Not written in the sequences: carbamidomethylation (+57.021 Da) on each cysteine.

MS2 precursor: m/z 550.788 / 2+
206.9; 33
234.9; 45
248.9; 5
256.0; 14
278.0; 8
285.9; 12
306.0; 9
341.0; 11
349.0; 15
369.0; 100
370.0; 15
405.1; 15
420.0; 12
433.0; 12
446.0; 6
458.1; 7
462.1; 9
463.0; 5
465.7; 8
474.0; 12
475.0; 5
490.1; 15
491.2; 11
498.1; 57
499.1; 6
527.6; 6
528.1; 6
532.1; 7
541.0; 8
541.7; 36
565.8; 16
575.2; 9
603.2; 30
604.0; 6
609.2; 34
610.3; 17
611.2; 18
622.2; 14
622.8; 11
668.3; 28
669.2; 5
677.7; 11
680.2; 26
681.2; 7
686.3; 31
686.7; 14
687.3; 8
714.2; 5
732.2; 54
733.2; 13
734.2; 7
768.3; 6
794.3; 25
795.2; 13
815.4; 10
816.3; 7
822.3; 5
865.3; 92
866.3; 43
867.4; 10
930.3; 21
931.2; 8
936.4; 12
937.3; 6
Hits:
* AVDFGIEPPR - near certain
Modifications: none | Calculated mass: 1099.5662 Da | Explained intensity: 45% | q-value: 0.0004 | Residues the ladder does not order: A1-V2, P8-R10
Annotated peaks:
206.9; 33 "?"
234.9; 45 "?"
248.9; 5 "?"
256.0; 14 "?"
278.0; 8 "?"
285.9; 12 "b3+"
306.0; 9 "y5++"
341.0; 11 "?"
349.0; 15 "?"
369.0; 100 "y3+"
370.0; 15 "y3+ 13C"
405.1; 15 "a4+"
420.0; 12 "?"
433.0; 12 "b4+"
446.0; 6 "?"
458.1; 7 "?"
462.1; 9 "a5+"
463.0; 5 "?"
465.7; 8 "y8++"
474.0; 12 "?"
475.0; 5 "?"
490.1; 15 "b5+"
491.2; 11 "?"
498.1; 57 "y4+"
499.1; 6 "y4+ 13C"
527.6; 6 "?"
528.1; 6 "?"
532.1; 7 "?"
541.0; 8 "?"
541.7; 36 "precursor-H2O++"
565.8; 16 "?"
575.2; 9 "a6+"
603.2; 30 "b6+"
604.0; 6 "b6+ 13C"
609.2; 34 "?"
610.3; 17 "?"
611.2; 18 "y5+"
622.2; 14 "?"
622.8; 11 "?"
668.3; 28 "y6+"
669.2; 5 "y6+ 13C"
677.7; 11 "?"
680.2; 26 "?"
681.2; 7 "?"
686.3; 31 "?"
686.7; 14 "?"
687.3; 8 "?"
714.2; 5 "b7-H2O+"
732.2; 54 "b7+"
733.2; 13 "b7+ 13C"
734.2; 7 "?"
768.3; 6 "?"
794.3; 25 "?"
795.2; 13 "?"
815.4; 10 "y7+"
816.3; 7 "y7+ 13C"
822.3; 5 "?"
865.3; 92 "?"
866.3; 43 "?"
867.4; 10 "?"
930.3; 21 "y8+"
931.2; 8 "y8+ 13C"
936.4; 12 "?"
937.3; 6 "?"

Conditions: The analysed material came from Rhizobium cf. leguminosarum. Protein cleavage by trypsin. Note that the data were acquired on LTQ Orbitrap Elite with CID fragmentation. Fragment m/z values are accurate only to about 0.5.